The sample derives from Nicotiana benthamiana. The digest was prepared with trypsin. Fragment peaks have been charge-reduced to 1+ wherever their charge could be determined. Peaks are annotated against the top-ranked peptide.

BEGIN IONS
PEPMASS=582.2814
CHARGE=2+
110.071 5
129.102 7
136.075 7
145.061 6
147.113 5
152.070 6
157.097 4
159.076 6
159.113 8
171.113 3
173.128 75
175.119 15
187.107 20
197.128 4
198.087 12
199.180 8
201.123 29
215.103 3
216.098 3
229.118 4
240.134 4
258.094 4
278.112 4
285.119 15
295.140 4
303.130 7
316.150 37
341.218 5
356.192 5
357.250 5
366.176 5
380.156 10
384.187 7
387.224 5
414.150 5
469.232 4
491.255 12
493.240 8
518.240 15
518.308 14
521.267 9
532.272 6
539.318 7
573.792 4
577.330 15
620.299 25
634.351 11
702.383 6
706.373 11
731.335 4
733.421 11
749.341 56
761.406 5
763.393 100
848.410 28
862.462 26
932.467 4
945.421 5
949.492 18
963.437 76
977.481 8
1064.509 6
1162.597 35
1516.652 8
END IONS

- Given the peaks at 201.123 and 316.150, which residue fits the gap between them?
  The gap amounts to 115.027; the matching residue is aspartate (D) at residue mass 115.027.

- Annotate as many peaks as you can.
  175.12 y1; 491.26 y4; 620.30 y5; 749.34 y6; 848.41 y7; 963.44 y8; 201.12 b2; 316.15 b3; 731.34 y6-H2O; 945.42 y8-H2O; 173.13 a2; 187.11 internal-DV-CO; 215.10 internal-DV; 229.12 internal-LD

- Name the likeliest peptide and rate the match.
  {"SLDVEESTQR": "confident, 99%"}

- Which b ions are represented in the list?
  b2 and b3.

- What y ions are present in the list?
  y1, y4, y5, y6, y7 and y8.

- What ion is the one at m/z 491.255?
  The peak at m/z 491.255 belongs to y4, i.e. the last 4 residues (STQR), charge 1+.